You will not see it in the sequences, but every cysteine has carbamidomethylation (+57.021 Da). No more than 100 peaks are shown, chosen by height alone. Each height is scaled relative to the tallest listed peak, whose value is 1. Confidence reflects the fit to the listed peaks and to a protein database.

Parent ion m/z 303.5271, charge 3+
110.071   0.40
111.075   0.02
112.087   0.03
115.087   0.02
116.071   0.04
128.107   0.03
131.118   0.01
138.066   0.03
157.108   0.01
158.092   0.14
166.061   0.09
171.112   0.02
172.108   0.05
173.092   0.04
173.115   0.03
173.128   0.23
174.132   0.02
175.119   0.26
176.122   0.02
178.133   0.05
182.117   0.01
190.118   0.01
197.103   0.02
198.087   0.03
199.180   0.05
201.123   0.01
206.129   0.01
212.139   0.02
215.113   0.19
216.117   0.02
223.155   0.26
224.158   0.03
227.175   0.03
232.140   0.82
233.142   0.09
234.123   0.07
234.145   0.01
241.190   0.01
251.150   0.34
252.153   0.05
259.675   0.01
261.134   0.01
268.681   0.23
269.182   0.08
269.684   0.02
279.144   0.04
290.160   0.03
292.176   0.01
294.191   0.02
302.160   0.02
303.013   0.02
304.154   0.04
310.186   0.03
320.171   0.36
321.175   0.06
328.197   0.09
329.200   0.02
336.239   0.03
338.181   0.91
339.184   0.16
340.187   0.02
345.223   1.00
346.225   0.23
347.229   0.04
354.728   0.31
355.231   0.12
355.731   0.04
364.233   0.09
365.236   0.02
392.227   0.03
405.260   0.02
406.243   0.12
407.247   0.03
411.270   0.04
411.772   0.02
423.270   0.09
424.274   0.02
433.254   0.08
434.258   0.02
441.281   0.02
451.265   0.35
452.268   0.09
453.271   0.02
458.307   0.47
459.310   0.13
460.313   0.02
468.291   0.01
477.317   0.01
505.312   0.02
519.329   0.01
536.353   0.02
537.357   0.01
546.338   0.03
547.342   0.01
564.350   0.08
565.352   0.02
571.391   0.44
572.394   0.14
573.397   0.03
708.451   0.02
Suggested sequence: SIHILLGR
ID confidence: confident, 99%
Chemical formula: C41H73N13O10 | Monoisotopic mass: 907.5603 Da | Precursor error: -0.9 ppm | Explained intensity: 87% | Organism: Homo sapiens
Peak annotations: 110.071: immonium H | 111.075: immonium H M+1 | 112.087: immonium R-NH3 | 157.108: y1-H2O | 158.092: y1-NH3 | 171.112: int LG | 173.115: y3^2 | 173.128: a2 | 174.132: a2 M+1 | 175.119: y1 | 176.122: y1 M+1 | 199.180: int IL-CO | 201.123: b2 | 215.113: y2-NH3 | 216.117: y2-NH3 M+1 | 223.155: int IH-CO | 224.158: int IH-CO M+1 | 227.175: int IL | 232.140: y2 | 233.142: y2 M+1 | 234.145: y2 M+2 | 251.150: int IH | 252.153: int IH M+1 | 310.186: a3 | 320.171: b3-H2O | 321.175: b3-H2O M+1 | 328.197: y3-NH3 | 329.200: y3-NH3 M+1 | 338.181: b3 | 339.184: b3 M+1 | 340.187: b3 M+2 | 345.223: y3 | 346.225: y3 M+1 | 347.229: y3 M+2 | 354.728: y6^2 | 355.231: y6^2 M+1 | 355.731: y6^2 M+2 | 364.233: int IHI | 365.236: int IHI M+1 | 411.270: y7^2 | 411.772: y7^2 M+1 | 423.270: a4 | 424.274: a4 M+1 | 433.254: b4-H2O | 434.258: b4-H2O M+1 | 441.281: y4-NH3 | 451.265: b4 | 452.268: b4 M+1 | 453.271: b4 M+2 | 458.307: y4 | 459.310: y4 M+1 | 460.313: y4 M+2 | 477.317: int IHIL | 536.353: a5 | 537.357: a5 M+1 | 546.338: b5-H2O | 547.342: b5-H2O M+1 | 564.350: b5 | 565.352: b5 M+1 | 571.391: y5 | 572.394: y5 M+1 | 573.397: y5 M+2 | 708.451: y6

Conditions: The sample was taken from Homo sapiens. The peptides come from proteins digested with trypsin. The fragments were produced by HCD.